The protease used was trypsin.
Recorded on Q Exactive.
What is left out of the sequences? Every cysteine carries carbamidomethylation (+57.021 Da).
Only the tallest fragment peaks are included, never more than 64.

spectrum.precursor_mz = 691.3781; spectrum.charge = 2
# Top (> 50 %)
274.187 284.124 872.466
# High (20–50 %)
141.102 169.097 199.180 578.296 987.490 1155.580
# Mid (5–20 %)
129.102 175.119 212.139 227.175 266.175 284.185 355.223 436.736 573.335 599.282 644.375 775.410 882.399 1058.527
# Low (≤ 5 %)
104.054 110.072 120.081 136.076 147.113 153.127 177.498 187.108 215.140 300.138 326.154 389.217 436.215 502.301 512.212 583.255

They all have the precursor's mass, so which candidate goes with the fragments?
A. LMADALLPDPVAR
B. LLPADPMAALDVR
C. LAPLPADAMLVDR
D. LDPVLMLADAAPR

The answer is LLPADPMAALDVR, option B. Looking at matched b and y ions, we get 1 for A, 14 for B, 4 for C and 1 for D.

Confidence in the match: very strong
Identified fragments: [(872.466, "y8"), (284.124, "int(PAD)"), (274.187, "y2"), (199.180, "a2"), (578.296, "y11++"), (169.097, "int(PA)"), (987.490, "y9"), (141.102, "int(PA-CO)"), (1155.580, "y11"), (644.375, "y6"), (1058.527, "y10"), (436.736, "y8++"), (227.175, "b2"), (175.119, "y1"), (599.282, "int(PMAALD)"), (573.335, "y5"), (775.410, "y7"), (583.255, "int(PADPMA)"), (104.054, "imm(M)"), (502.301, "y4"), (300.138, "int(PMA)"), (389.217, "y3")]